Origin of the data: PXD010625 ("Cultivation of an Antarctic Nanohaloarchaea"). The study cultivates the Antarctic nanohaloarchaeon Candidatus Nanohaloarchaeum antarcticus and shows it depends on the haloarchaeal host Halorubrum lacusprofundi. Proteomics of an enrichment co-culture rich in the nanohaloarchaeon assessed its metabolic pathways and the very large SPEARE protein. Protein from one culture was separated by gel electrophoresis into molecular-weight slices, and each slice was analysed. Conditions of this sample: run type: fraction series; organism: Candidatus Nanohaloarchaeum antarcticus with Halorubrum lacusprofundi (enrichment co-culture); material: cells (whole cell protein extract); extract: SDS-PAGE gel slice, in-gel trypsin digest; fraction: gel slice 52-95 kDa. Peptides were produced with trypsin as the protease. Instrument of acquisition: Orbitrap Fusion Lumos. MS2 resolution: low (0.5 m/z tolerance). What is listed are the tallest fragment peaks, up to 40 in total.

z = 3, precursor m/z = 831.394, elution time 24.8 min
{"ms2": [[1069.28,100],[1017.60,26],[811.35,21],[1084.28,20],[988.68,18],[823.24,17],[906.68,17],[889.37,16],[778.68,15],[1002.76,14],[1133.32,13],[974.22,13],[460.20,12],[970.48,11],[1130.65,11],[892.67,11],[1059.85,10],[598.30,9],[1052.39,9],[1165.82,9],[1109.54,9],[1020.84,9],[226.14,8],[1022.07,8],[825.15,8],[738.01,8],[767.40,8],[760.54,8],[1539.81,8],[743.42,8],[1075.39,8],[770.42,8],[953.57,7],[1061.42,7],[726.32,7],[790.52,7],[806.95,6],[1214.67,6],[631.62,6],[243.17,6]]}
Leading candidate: INKPGSQLDSSQKRDGEYYYSG
Certainty: highly likely, 90%
PTMs: none
Molecular formula: C107H162N30O39
Calculated mass: 2491.1615 Da
Intensity explained: 36%
Neutral mass: 2491.160 Da
Order not fixed by the main ion series: I1-N2, G5-D9, S10-K13, R14-Y18, S21-G22
Peak identities:
1109.54,y9
1020.84,y18^2+
1069.28,y19^2+ +P
1133.32,y20^2+ +K
953.57,b9
1002.76,b18^2+
1084.28,b19^2+ +Y
1165.82,b20^2+ +Y
1539.81,b14 or y13